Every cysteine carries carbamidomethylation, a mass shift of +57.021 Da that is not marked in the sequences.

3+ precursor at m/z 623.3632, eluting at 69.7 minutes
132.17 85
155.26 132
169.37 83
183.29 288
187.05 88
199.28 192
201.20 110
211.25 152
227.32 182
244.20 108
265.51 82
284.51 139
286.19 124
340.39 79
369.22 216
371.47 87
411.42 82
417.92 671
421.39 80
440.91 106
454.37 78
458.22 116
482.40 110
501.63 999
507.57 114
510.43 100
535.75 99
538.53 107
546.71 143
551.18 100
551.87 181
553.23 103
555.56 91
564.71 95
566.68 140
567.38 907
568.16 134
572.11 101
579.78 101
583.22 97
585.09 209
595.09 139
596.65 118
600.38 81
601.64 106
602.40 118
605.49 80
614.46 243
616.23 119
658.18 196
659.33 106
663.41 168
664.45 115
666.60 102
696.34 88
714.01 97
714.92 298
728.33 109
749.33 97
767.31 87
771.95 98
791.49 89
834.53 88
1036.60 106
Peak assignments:
567.38	y5
834.53	y8
417.92	y8 2+
551.18	y11 2+
538.53	y16 3+
369.22	b4
482.40	b5
553.23	b6
666.60	b7
767.31	b8
566.68	b12 2+
595.09	b13 2+
454.37	a5
Suggested sequence: APSLLALTPGLPGLPASHR
Match probability: 99%
Modified residues: none | Intensity explained: 28% | Cleavages seen: 10 of 18 | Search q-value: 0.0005 | Protein: Ventral anterior homeobox 2 (Vax2, Q9WTP9) | Residues whose order the peaks leave open: A1-S3, P9-L11, P15-R19

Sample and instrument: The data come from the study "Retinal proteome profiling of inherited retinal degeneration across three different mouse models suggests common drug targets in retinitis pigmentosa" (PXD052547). Sample organism: Mus musculus. Conditions of this sample: material: retina; genotype: RhoP23H/WT heterozygous; health: retinitis pigmentosa model (autosomal dominant). Digestion protease: trypsin. MS/MS on Orbitrap Fusion Lumos, fragmentation by HCD. Fragment masses are of low resolution, good to about 0.5 m/z.